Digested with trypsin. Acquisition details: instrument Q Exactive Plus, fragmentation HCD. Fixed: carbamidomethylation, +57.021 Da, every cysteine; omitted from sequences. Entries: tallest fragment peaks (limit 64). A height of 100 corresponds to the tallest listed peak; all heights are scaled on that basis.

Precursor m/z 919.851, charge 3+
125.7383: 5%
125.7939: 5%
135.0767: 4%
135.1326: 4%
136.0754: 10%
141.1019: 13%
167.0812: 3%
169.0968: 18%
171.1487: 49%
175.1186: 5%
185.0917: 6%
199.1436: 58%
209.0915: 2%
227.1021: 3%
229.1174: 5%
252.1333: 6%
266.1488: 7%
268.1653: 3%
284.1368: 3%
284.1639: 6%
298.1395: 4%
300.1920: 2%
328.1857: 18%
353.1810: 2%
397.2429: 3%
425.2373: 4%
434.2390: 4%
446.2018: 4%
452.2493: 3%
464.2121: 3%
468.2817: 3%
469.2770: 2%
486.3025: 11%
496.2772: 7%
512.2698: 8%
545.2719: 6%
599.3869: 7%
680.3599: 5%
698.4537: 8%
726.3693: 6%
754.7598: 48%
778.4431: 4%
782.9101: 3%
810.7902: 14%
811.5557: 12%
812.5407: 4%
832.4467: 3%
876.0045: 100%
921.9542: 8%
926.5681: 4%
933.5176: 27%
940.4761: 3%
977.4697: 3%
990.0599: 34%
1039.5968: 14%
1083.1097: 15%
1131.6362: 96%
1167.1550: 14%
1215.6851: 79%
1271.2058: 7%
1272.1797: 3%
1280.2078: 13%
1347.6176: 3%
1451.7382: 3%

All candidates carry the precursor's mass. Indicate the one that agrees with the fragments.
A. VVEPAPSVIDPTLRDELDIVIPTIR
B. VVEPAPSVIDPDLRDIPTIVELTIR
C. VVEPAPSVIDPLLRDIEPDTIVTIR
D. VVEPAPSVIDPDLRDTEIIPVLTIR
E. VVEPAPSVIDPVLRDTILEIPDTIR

A, which is VVEPAPSVIDPTLRDELDIVIPTIR. How many b and y ions match? 19 for A, 15 for B, 15 for C, 17 for D and 15 for E.

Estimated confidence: 0.99
Peak labels: [(141.10, "PA-CO internal"), (167.08, "PS-H2O internal"), (169.10, "PA internal"), (171.15, "a2"), (175.12, "y1"), (185.09, "PS internal"), (199.14, "b2"), (209.09, "EP-H2O internal"), (227.10, "EP internal"), (229.12, "VE internal"), (266.15, "PAP internal"), (298.14, "EPA internal"), (300.19, "SVI internal"), (328.19, "b3"), (353.18, "PAPS internal"), (397.24, "a4"), (425.24, "b4"), (452.25, "PAPSV internal"), (468.28, "a5"), (469.28, "y4-NH3"), (486.30, "y4"), (496.28, "b5"), (512.27, "PSVID internal"), (599.39, "y5"), (680.36, "b7"), (698.45, "y6"), (810.79, "y22+++"), (876.00, "y15++"), (926.57, "y8"), (933.52, "y16++"), (990.06, "y17++"), (1039.60, "y18++"), (1083.11, "y19++"), (1131.64, "y20++"), (1167.16, "y21++"), (1215.69, "y22++"), (1271.21, "y23-H2O++"), (1280.21, "y23++")]